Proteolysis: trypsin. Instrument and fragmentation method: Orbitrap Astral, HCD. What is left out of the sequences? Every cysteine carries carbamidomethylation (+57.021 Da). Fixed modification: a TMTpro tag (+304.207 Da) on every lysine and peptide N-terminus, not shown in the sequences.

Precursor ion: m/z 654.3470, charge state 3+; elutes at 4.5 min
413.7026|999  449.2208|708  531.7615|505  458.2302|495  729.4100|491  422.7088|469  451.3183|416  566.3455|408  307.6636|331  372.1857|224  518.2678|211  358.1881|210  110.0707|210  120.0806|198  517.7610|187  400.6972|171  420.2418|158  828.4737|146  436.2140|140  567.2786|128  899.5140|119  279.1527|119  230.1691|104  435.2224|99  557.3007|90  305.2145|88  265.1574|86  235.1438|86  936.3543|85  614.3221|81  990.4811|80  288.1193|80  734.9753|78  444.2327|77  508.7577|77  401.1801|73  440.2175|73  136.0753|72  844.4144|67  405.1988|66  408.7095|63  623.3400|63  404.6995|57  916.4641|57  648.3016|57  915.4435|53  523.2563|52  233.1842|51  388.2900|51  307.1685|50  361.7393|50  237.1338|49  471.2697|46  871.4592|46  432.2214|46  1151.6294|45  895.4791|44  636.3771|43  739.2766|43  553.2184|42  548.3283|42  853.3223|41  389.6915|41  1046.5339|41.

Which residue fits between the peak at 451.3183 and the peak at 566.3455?
For a gap of 115.0272, the match is aspartate (D), with residue mass 115.0269.

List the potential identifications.
DHGETAFAVYDK
Reliability: 99%

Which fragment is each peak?
110.0707 is imm(H), 120.0806 is imm(F), 136.0753 is imm(Y), 279.1527 is b2(2+), 288.1193 is internal GET, 305.2145 is tag ion, 307.6636 is b3(2+), 372.1857 is b4(2+), 413.7026 is b5-18(2+), 420.2418 is b1, 422.7088 is b5(2+), 449.2208 is b6-18(2+), 451.3183 is y1, 458.2302 is b6(2+), 531.7615 is b7(2+), 548.3283 is y2-18, 557.3007 is b2, 566.3455 is y2, 567.2786 is b8(2+), 614.3221 is b3, 729.4100 is y3, 828.4737 is y4, 844.4144 is b5, 899.5140 is y5, 915.4435 is b6

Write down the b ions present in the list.
b1, b2, b3, b4, b5, b6, b7 and b8.

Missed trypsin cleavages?
Zero missed sites.

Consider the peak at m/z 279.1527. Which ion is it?
Ion b2(2+) is the peak at m/z 279.1527: the first 2 residues (DH), charge 2+.